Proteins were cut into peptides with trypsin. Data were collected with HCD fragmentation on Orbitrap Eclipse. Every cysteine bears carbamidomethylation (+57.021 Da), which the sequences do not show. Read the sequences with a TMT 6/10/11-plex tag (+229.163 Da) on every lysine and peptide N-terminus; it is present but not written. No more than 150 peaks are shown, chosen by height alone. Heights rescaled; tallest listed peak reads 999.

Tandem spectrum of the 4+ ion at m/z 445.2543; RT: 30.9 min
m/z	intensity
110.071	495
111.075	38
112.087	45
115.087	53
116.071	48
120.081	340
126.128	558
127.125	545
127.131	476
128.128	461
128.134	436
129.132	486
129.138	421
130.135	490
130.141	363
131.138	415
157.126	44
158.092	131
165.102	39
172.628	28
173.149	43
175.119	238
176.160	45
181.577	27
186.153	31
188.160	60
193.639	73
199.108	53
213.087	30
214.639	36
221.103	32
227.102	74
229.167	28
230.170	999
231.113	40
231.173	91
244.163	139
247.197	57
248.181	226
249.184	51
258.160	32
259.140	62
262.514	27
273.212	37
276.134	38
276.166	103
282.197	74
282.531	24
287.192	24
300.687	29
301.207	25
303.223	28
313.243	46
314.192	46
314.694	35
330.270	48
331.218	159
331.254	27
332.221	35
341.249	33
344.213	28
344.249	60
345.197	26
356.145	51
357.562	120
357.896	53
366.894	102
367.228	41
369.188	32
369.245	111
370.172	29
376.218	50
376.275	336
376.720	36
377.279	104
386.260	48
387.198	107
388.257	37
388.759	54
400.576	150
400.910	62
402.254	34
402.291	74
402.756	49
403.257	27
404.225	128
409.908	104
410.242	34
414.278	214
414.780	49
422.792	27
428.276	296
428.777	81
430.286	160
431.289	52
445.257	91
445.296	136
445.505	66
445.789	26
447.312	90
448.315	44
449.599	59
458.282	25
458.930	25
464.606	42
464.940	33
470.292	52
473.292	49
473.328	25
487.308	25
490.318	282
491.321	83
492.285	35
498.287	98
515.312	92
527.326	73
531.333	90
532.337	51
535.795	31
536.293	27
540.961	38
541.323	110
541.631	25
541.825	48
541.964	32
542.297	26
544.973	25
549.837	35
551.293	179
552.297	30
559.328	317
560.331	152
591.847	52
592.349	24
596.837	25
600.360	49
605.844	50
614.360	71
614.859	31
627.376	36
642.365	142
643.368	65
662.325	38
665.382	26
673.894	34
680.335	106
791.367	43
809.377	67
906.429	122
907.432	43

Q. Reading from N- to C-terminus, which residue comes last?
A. Arginine, symbol R.

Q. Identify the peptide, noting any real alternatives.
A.
* REKPEEFQTR (very high, 99%)

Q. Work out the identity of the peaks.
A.
ion	m/z
y1 +R	175.119
y2 +T	276.166
y3 +Q	404.225
y4 +F	551.293
y5 +E	680.335
y6 +E	809.377
y7 +P	906.429
b1^2 +R	193.639
b2 +E	515.312
b2^2	258.160
b5^2 +KPE	549.837
b5^3	366.894
b6^2 +E	614.360
b6^3	409.908
b7^3 +F	458.930
y1-NH3	158.092
y2-NH3	259.140
y3-NH3	387.198
y5-H2O	662.325
y6-H2O	791.367
b2-NH3	498.287
b3-NH3^2	428.276
b5-NH3^2	541.323
b6-NH3^2	605.844
p^4	445.257
internal-PEE	356.145
R-NH3 immonium	112.087
F immonium	120.081
tag ion	230.170
reporter	126.128
reporter	127.125
reporter	127.131
reporter	128.128
reporter	128.134
reporter	129.132
reporter	129.138
reporter	130.135
reporter	130.141
reporter	131.138
tag ion iso1	231.173
b5^3 iso1	367.228
b6^3 iso1	410.242
b3-NH3^2 iso1	428.777
p^4 iso1	445.505
b5-NH3^2 iso1	541.825
y4 iso1	552.297
b6^2 iso1	614.859
y7 iso1	907.432

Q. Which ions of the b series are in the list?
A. b1, b2, b5, b6 and b7.

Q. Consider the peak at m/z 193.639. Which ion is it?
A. The peak at m/z 193.639 belongs to b1^2, i.e. the first residue (R), charge 2+.